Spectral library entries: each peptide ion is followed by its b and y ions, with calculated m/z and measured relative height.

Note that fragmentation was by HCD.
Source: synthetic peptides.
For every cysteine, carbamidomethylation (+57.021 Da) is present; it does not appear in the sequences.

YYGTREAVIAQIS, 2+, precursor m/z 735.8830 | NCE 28
(106.050; 6) = y1
(219.134; 37) = y2
(327.134; 10) = b2
(347.193; 10) = y3
(418.230; 5) = y4
(421.196; 3) = b7^2+
(470.730; 18) = b8^2+
(527.272; 36) = b9^2+
(531.314; 4) = y5
(562.790; 33) = b10^2+
(626.820; 24) = b11^2+
(641.304; 3) = b5
(683.362; 12) = b12^2+
(770.347; 2) = b6
(841.384; 12) = b7
(940.452; 82) = b8
(1053.536; 72) = b9
(1124.573; 58) = b10
(1144.632; 7) = y11
(1252.632; 100) = b11

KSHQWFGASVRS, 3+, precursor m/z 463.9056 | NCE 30
(106.050; 4) = y1
(241.130; 2) = b4^2+
(260.148; 1) = y5^2+
(262.151; 2) = y2
(334.169; 12) = b5^2+
(353.193; 5) = b3
(361.219; 6) = y3
(362.193; 4) = y7^2+
(407.703; 16) = b6^2+
(436.214; 6) = b7^2+
(448.251; 26) = y4
(455.233; 2) = y8^2+
(471.733; 4) = b8^2+
(481.252; 9) = b4
(519.289; 19) = y5
(576.310; 100) = y6
(587.791; 1) = y10^2+
(631.307; 4) = y11^2+
(667.331; 10) = b5
(723.378; 28) = y7
(814.399; 2) = b6
(909.458; 3) = y8

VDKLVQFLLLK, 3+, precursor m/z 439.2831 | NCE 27
(147.113; 18) = y1
(260.197; 16) = y2
(373.281; 12) = y3
(456.282; 7) = b4
(486.365; 11) = y4
(551.373; 7) = y9^2+
(608.887; 100) = y10^2+
(633.433; 22) = y5
(683.409; 4) = b6
(761.492; 16) = y6
(830.477; 4) = b7
(860.560; 20) = y7
(943.561; 3) = b8
(973.644; 26) = y8

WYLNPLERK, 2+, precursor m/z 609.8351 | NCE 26
(147.113; 4) = y1
(303.214; 8) = y2
(350.150; 64) = b2
(378.722; 2) = y6^2+
(432.257; 3) = y3
(435.264; 21) = y7^2+
(463.234; 17) = b3
(516.795; 14) = y8^2+
(545.341; 3) = y4
(577.277; 12) = b4
(642.393; 77) = y5
(756.436; 55) = y6
(869.520; 100) = y7
(916.456; 2) = b7
(1032.584; 19) = y8
(1072.557; 4) = b8

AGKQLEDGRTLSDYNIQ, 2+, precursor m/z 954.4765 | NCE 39
(129.066; 9) = b2
(147.076; 100) = y1
(257.161; 47) = b3
(260.160; 36) = y2
(385.219; 87) = b4
(498.303; 19) = b5
(528.775; 2) = b10^2+
(585.317; 3) = b11^2+
(627.346; 7) = b6
(686.347; 21) = b13^2+
(742.373; 6) = b7
(762.370; 2) = y13^2+
(767.878; 2) = b14^2+
(824.900; 4) = b15^2+
(955.496; 10) = b9
(1056.543; 4) = b10
(1109.559; 2) = y9
(1166.580; 25) = y10
(1169.627; 4) = b11
(1281.607; 10) = y11
(1371.686; 56) = b13
(1410.650; 13) = y12
(1523.734; 15) = y13
(1534.750; 5) = b14
(1648.792; 17) = b15
(1651.792; 4) = y14

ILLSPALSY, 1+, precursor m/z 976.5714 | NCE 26
(227.175; 6) = b2
(269.113; 1) = y2
(340.259; 5) = b3
(382.197; 4) = y3
(427.292; 10) = b4
(524.344; 2) = b5
(550.287; 100) = y5
(595.381; 33) = b6
(637.319; 25) = y6
(708.465; 24) = b7
(750.403; 5) = y7
(795.497; 9) = b8

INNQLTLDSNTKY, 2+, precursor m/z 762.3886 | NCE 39
(182.081; 4) = y1
(228.134; 100) = b2
(310.176; 62) = y2
(342.177; 40) = b3
(411.224; 23) = y3
(470.236; 24) = b4
(471.232; 2) = y8^2+
(525.267; 13) = y4
(583.320; 2) = b5
(612.299; 31) = y5
(727.326; 21) = y6
(840.410; 14) = y7
(941.457; 25) = y8
(1054.542; 10) = y9
(1296.643; 3) = y11

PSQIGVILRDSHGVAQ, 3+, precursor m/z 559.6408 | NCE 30
(147.076; 100) = y1
(185.092; 17) = b2
(218.114; 10) = y2
(313.151; 16) = b3
(317.182; 4) = y3
(426.235; 10) = b4
(582.325; 4) = b6
(626.344; 19) = y12^2+
(652.359; 9) = b12^2+
(680.870; 29) = b13^2+
(682.886; 18) = y13^2+
(730.404; 17) = b14^2+
(765.923; 14) = b15^2+
(790.431; 33) = y15^2+

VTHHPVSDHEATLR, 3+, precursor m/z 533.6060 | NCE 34
(175.119; 19) = y1
(201.123; 5) = b2
(338.182; 30) = b3
(363.698; 21) = y6^2+
(389.251; 11) = y3
(421.212; 20) = y7^2+
(460.288; 45) = y4
(464.728; 20) = y8^2+
(475.241; 19) = b4
(505.744; 7) = b9^2+
(514.262; 10) = y9^2+
(562.788; 100) = y10^2+
(570.265; 7) = b10^2+
(589.330; 42) = y5
(631.318; 46) = y11^2+
(699.847; 10) = y12^2+
(726.389; 19) = y6
(750.371; 6) = y13^2+
(841.416; 8) = y7
(873.421; 10) = b8
(928.448; 26) = y8
(1027.517; 11) = y9
(1124.569; 25) = y10

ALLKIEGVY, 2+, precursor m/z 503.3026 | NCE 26
(182.081; 100) = y1
(185.128; 16) = b2
(281.150; 4) = y2
(298.213; 3) = b3
(426.307; 2) = b4
(539.392; 4) = b5
(668.434; 7) = b6
(708.393; 11) = y6
(725.456; 39) = b7
(821.477; 35) = y7
(824.524; 70) = b8

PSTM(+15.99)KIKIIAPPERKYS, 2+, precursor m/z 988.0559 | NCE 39
(185.092; 18) = b2
(286.140; 26) = b3
(397.208; 5) = y3
(433.175; 13) = b4
(553.309; 21) = y4
(561.270; 24) = b5
(674.354; 11) = b6
(779.405; 12) = y6
(876.457; 100) = y7
(947.495; 59) = y8
(1060.579; 71) = y9
(1173.663; 67) = y10
(1301.758; 84) = y11
(1414.842; 34) = y12
(1542.937; 9) = y13